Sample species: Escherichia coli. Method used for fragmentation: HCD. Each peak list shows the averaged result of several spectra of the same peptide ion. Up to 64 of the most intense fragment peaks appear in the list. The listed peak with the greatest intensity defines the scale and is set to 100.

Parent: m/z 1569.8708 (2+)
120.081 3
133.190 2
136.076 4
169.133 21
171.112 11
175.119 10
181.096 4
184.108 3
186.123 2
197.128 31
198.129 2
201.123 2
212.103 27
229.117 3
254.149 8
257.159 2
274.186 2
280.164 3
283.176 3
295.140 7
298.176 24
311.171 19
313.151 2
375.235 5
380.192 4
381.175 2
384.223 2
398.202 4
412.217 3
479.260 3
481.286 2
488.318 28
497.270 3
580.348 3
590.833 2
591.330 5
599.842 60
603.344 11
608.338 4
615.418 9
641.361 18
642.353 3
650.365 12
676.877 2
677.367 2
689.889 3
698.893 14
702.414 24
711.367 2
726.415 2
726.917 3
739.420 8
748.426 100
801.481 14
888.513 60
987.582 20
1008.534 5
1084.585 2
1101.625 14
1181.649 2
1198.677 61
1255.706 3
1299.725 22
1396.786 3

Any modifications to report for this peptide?
Yes, this peptide carries oxidation on M12.

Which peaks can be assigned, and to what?
175.119 y1 | 274.186 y2 | 375.235 y3 | 488.318 y4 | 603.344 y5 | 702.414 y6 | 801.481 y7 | 888.513 y8 | 987.582 y9 | 1101.625 y10 | 1198.677 y11 | 1299.725 y12 | 1396.786 y13 | 748.426 y14 2+ | 257.159 y2-NH3 | 1181.649 y11-NH3 | 739.420 y14-H2O 2+ | 169.133 internal-VP-CO | 184.108 internal-PN-CO | 186.123 internal-GK | 197.128 internal-VP | 201.123 internal-TV | 212.103 internal-PN | 229.117 internal-DL | 280.164 internal-VPT-H2O | 295.140 internal-TPN-H2O | 298.176 internal-VPT | 311.171 internal-PNV | 313.151 internal-TPN | 398.202 internal-PNVS | 412.217 internal-TPNV | 497.270 internal-PNVSV | 120.081 imm. F | 198.129 internal-VP M+1

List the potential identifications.
VLPELNGKLTGM(+15.99)AFRVPTPNVSVVDLTVR
Posterior probability: 90%
Close rivals: VLP(+15.99)ELNGKLTGMAFRVPTPNVSVVDLTVR, 5%
Positional isomers that this scan does not fully resolve.